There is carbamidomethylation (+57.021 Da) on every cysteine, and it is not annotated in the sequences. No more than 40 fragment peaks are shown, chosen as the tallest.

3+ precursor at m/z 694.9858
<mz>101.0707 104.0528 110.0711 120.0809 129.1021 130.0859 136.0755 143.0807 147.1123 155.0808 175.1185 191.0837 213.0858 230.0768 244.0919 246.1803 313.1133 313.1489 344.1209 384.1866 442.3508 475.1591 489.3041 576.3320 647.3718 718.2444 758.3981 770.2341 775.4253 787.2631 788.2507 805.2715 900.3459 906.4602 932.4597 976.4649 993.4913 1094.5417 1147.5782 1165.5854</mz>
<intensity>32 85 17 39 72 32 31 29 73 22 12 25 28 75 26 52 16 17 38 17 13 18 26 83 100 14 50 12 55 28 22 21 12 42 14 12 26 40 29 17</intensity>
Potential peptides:
1. NDNMNESIATSMQASGSVVK | 99%
Modifications: none; Formula: C82H139N25O34S2; Matched intensity: 79%; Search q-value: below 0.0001; From protein: Lipoprotein (HMPREF9195_00144, A0AA87TG13); Location: 410-429; Observed mass: 2081.936 Da; Order taken from the database: N1-D2, N5-E6, G16-V18
Peak identities:
* 101.0707 = imm. Q
* 104.0528 = imm. M
* 129.1021 = y1-H2O
* 130.0859 = y1-NH3
* 147.1123 = y1
* 230.0768 = b2
* 244.0919 = NE internal
* 246.1803 = y2
* 344.1209 = b3
* 475.1591 = b4
* 489.3041 = y5
* 576.3320 = y6
* 647.3718 = y7
* 718.2444 = b6
* 758.3981 = y8-NH3
* 775.4253 = y8
* 787.2631 = b7-H2O
* 788.2507 = b7-NH3
* 805.2715 = b7
* 900.3459 = b8-H2O
* 906.4602 = y9
* 976.4649 = y10-NH3
* 993.4913 = y10
* 1094.5417 = y11
* 1147.5782 = y12-H2O
* 1165.5854 = y12

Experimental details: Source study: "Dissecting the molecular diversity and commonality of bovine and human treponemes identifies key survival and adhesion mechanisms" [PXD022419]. Sample conditions: material: cell pellet. Enzymatic digestion was performed using trypsin. Instrument used: Q Exactive.